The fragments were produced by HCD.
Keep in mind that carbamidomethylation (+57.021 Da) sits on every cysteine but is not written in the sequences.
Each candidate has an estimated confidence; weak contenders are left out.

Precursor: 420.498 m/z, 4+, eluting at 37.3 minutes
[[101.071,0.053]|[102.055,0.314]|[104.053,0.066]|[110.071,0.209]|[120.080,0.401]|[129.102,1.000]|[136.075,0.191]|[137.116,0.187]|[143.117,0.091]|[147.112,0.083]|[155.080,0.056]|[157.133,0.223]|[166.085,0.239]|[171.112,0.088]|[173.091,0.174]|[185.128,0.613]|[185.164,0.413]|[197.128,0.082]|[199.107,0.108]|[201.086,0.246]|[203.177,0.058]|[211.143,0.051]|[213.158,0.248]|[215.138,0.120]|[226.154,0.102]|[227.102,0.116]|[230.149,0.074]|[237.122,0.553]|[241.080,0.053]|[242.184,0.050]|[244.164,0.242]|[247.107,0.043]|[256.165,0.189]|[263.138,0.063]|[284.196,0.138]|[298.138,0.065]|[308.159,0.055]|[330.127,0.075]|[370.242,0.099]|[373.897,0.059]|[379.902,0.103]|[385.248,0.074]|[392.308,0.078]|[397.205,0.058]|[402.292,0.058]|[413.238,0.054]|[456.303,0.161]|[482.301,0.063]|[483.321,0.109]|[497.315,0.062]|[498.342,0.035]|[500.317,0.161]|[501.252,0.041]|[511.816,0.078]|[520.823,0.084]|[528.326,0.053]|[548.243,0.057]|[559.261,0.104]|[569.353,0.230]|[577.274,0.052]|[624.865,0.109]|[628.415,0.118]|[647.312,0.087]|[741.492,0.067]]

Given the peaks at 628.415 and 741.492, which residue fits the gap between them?
Observed 113.077, residue mass 113.084, matched to leucine or isoleucine (L/I).

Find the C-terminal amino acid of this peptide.
Lysine, symbol K.

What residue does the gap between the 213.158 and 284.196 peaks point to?
The gap is 71.038, which matches alanine (A), residue mass 71.037.

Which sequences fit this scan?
{"VLAEEPEAVLKGAKPK": "very high, 99%"}

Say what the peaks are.
102.055 imm E
129.102 y1-H2O
147.112 y1
185.164 a2
213.158 b2
226.154 y2-H2O
244.164 y2
284.196 b3
298.138 internal PEA
330.127 internal AEE
370.242 internal LKGA
379.902 y11+++
397.205 internal PEAV
413.238 b4
456.303 y9++
500.317 y5
511.816 y10-H2O++
520.823 y10++
569.353 y11++
624.865 y12-H2O++
628.415 y6
741.492 y7

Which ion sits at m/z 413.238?
The ion at m/z 413.238 is b4, corresponding to the first 4 residues (VLAE), charge 1+.